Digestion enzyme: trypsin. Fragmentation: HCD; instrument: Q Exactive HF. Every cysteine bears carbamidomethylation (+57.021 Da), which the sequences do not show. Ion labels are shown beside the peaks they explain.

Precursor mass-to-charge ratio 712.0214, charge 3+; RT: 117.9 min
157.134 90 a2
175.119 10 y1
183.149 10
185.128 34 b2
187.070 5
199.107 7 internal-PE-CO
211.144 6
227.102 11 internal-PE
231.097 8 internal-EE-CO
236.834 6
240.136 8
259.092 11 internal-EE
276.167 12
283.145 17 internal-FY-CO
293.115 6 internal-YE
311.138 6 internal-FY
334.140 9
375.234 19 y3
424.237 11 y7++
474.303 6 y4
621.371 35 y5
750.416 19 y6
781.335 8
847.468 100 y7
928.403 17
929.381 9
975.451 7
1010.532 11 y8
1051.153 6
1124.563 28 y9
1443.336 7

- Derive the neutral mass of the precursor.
  Mass (neutral) 2133.042 Da, computed as (m/z − 1.00728) × 3.

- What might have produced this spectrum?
  ALEEFYEKNYPEFVSLR
Confidence in the match: 0.99

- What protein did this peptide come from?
  V-type proton ATPase catalytic subunit A (vha-13, Q9XW92), residues 449 to 465.

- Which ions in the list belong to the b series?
  b2.